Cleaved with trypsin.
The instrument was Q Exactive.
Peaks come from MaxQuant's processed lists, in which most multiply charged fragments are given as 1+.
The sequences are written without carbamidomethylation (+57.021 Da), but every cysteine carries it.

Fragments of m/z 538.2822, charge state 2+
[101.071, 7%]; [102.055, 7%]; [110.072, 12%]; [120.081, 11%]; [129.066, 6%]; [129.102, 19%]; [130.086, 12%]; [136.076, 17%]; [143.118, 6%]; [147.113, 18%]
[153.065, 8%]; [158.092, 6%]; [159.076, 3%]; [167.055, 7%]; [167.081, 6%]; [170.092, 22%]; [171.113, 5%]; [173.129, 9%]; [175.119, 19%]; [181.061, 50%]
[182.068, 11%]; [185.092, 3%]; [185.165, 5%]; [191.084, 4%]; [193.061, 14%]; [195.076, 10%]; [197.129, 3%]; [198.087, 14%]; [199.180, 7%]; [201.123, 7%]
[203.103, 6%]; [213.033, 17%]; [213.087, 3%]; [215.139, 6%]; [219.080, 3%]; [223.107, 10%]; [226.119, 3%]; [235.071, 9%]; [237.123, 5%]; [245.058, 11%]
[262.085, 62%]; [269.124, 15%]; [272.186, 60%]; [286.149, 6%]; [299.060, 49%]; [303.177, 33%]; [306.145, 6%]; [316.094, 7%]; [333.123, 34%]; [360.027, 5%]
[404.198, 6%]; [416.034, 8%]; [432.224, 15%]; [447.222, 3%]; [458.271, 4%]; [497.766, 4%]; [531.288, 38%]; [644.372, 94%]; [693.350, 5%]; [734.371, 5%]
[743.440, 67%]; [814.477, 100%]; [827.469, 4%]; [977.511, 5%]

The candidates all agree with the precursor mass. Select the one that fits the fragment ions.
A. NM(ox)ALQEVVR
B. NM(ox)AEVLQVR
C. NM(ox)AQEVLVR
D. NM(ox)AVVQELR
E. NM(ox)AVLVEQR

E fits best.

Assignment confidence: 0.99
Peak annotations: [(814.48, "y(7)"), (644.37, "y(5)"), (743.44, "y(6)"), (262.09, "b(2)"), (531.29, "y(4)"), (333.12, "b(3)"), (303.18, "y(2)"), (175.12, "y(1)"), (269.12, "b(3)-64"), (432.22, "y(3)"), (198.09, "b(2)-64"), (245.06, "b(2)-17"), (101.07, "Imm-Q"), (316.09, "b(3)-17"), (102.06, "Imm-E"), (143.12, "internal AV-28"), (286.15, "y(2)-17"), (158.09, "y(1)-17"), (171.11, "internal AV"), (191.08, "internal M(ox)A-28"), (219.08, "internal M(ox)A")]